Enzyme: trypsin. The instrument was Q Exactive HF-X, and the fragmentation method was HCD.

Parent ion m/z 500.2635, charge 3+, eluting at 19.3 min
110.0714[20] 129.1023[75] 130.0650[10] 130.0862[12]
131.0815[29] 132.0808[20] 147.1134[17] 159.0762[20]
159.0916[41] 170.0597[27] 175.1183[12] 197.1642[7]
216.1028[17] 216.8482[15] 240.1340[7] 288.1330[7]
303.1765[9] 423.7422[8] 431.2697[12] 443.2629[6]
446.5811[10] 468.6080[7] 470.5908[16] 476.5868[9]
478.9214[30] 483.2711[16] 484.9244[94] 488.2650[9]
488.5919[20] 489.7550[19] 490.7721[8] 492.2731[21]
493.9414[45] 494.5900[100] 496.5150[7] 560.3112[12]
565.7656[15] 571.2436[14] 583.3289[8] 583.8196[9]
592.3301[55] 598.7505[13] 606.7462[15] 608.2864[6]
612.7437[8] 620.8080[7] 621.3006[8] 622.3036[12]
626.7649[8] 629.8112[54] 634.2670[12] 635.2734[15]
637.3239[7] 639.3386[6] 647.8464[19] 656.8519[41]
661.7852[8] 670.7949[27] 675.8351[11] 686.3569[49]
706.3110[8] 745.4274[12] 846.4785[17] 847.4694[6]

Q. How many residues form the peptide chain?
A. The peptide is 12 residues long.

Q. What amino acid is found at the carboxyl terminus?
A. The residue is arginine (R).

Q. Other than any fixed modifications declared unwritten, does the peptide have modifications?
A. Nope.

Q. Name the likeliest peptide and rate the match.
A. WESLHTGKEKQR
Posterior probability: 99%
Next best: nothing close

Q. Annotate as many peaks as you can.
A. 175.1183 -> y1, 303.1765 -> y2, 431.2697 -> y3, 560.3112 -> y4, 745.4274 -> y6, 846.4785 -> y7, 423.7422 -> y7++, 492.2731 -> y8++, 592.3301 -> y10++, 656.8519 -> y11++, 483.2711 -> y8-H2O++, 583.3289 -> y10-H2O++, 583.8196 -> y10-NH3++, 647.8464 -> y11-H2O++, 288.1330 -> a2, 494.5900 -> parent-NH3+++, 443.2629 -> GKEK internal, 110.0714 -> imm(H), 159.0916 -> imm(W)

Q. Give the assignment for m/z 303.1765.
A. m/z 303.1765 is labelled y2, which refers to the last 2 residues (QR), charge 1+.

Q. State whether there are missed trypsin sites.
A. It contains 2, located after K8 and K10.

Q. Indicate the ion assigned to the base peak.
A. The signal at m/z 494.5900 is annotated parent-NH3+++: the whole peptide after loss of ammonia.

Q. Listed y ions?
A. y1, y2, y3, y4, y6, y7, y8, y10 and y11.